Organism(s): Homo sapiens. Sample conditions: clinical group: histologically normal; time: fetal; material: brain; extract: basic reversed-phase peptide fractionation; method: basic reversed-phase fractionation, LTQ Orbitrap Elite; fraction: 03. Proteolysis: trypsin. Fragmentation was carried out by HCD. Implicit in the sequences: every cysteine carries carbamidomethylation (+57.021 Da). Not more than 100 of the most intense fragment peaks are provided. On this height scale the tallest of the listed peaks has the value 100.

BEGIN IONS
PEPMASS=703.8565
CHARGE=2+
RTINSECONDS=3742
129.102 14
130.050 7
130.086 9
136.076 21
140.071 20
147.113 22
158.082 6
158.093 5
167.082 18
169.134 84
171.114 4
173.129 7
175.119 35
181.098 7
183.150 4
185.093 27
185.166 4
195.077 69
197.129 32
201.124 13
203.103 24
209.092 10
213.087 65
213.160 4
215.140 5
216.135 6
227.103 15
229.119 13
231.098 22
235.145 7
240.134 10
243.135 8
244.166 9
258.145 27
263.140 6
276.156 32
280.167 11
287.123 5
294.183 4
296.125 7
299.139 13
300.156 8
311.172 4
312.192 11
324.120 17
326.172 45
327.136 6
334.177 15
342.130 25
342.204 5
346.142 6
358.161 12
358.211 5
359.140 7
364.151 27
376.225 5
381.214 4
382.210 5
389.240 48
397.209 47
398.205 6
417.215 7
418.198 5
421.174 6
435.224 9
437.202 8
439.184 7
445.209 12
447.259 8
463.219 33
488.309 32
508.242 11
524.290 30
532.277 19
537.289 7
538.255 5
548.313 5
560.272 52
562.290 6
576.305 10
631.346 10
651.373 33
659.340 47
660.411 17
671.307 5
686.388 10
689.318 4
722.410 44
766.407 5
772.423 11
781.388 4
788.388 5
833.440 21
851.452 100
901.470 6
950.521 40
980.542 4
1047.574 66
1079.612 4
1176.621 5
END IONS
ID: ETEPVEAYVIQ[+0.9840]K, firm, 99%
Chemical formula: C63H99N13O23 | Bond coverage: 10 of 11 | From protein: Microtubule-associated protein 1B (MAP1B, P46821) | Neutral mass: 1405.698 Da | Order not shown by the fragments: E1-T2
Annotation: 147.113 = y1 | 276.156 = y2 | 389.240 = y3 | 488.309 = y4 | 651.373 = y5 | 722.410 = y6 | 851.452 = y7 | 950.521 = y8 | 1047.574 = y9 | 524.290 = y9^2+ | 1176.621 = y10 | 231.098 = b2 | 129.102 = y1-18 | 130.086 = y1-17 | 258.145 = y2-18 | 833.440 = y7-18 | 213.087 = b2-18 | 342.130 = b3-18 | 439.184 = b4-18 | 538.255 = b5-18 | 203.103 = a2 | 300.156 = VEA internal | 326.172 = EPV internal | 334.177 = AYV internal | 342.204 = VIQ[+0.9840] internal | 346.142 = EAY-18 internal | 364.151 = EAY internal | 376.225 = YVI internal | 397.209 = PVEA internal | 447.259 = AYVI internal | 463.219 = VEAY internal | 560.272 = PVEAY internal | 659.340 = PVEAYV internal | 136.076 = immonium Y